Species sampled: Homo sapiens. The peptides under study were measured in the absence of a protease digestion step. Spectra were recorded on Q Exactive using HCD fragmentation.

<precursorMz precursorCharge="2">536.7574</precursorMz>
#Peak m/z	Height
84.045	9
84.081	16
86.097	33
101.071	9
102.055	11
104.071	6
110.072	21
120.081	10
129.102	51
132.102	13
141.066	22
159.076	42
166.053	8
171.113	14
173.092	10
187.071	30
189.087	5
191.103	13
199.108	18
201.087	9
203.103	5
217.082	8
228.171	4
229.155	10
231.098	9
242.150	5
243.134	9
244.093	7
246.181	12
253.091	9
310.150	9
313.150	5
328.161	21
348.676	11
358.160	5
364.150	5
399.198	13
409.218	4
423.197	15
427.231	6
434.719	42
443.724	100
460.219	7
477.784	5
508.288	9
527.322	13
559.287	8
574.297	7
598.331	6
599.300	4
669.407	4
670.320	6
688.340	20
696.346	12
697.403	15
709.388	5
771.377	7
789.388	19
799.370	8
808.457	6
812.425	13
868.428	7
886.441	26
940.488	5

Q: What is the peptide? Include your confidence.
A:
* GEPTNFVHTA	0.99

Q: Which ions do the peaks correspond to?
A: y2 = 191.103; y3 = 328.161; y4 = 427.231; y5 = 574.297; y6 = 688.340; y7 = 789.388; y8 = 886.441; y8++ = 443.724; b2 = 187.071; y2-H2O = 173.092; y3-H2O = 310.150; y4-H2O = 409.218; y7-H2O = 771.377; y8-H2O = 868.428; y8-H2O++ = 434.719; a2 = 159.076; int PT-CO = 171.113; int PT = 199.108; int PTN = 313.150; int PTNF = 460.219; int PTNFV = 559.287; int PTNFVH = 696.346; imm. E-H2O = 84.045; imm. E = 102.055; imm. H = 110.072; imm. F = 120.081

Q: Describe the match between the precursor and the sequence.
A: The mass error is +1.6 ppm, as the calculated m/z is 536.7565.

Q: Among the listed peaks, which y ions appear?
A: y2, y3, y4, y5, y6, y7 and y8.

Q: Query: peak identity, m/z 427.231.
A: The ion y4 accounts for m/z 427.231: the last 4 residues (VHTA), charge 1+.

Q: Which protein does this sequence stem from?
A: CDC42 small effector protein 2 (CDC42SE2, Q9NRR3), residues 30 to 39.